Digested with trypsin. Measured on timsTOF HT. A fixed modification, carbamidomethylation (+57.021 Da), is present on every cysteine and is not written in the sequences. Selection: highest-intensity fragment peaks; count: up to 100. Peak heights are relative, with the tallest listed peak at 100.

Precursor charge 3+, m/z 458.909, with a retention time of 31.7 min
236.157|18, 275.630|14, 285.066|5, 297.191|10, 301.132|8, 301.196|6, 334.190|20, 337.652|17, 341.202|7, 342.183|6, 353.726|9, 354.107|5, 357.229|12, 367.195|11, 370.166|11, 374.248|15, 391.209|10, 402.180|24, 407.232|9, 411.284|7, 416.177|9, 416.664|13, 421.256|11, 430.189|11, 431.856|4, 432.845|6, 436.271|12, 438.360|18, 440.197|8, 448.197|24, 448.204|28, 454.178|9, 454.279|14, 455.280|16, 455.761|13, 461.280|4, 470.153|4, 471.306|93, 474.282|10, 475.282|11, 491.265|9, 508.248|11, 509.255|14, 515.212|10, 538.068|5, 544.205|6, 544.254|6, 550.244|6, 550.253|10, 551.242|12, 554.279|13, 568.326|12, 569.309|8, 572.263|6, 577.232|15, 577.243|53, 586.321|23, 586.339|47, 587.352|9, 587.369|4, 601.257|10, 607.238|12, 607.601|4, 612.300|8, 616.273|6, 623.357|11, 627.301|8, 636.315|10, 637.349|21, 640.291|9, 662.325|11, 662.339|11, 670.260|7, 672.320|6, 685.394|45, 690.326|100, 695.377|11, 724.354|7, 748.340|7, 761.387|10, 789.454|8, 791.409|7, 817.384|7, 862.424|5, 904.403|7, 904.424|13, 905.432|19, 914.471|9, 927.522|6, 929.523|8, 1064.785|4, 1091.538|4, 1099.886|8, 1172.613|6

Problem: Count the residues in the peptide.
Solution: 11 amino acid residues.

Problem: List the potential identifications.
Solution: HYFELVDPAKR - 0.99

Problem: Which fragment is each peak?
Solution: 690.326 b(5), 471.306 y(4), 577.243 b(4), 586.339 y(5), 685.394 y(6), 448.197 b(3), 236.157 y(4)²⁺, 374.248 y(3), 454.279 y(4)-NH3, 904.424 b(7), 455.761 y(8)-NH3²⁺, 568.326 y(5)-H2O, 357.229 y(3)-NH3, 430.189 b(3)-H2O, 297.191 internal PAK, 569.309 y(5)-NH3, 301.132 b(2), 927.522 y(8), 672.320 b(5)-H2O

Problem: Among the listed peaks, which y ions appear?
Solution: y3, y4, y5, y6 and y8.

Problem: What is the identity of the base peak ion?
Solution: It is b(5) at m/z 690.326: the first 5 residues (HYFEL), charge 1+.

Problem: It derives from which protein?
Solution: Tail-specific protease (D1632_02190, A0A3M7LF46), residues 65 to 75; number of other genes with the same peptide: 1.

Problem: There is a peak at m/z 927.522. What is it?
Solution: m/z 927.522: y(8), the last 8 residues (ELVDPAKR), charge 1+.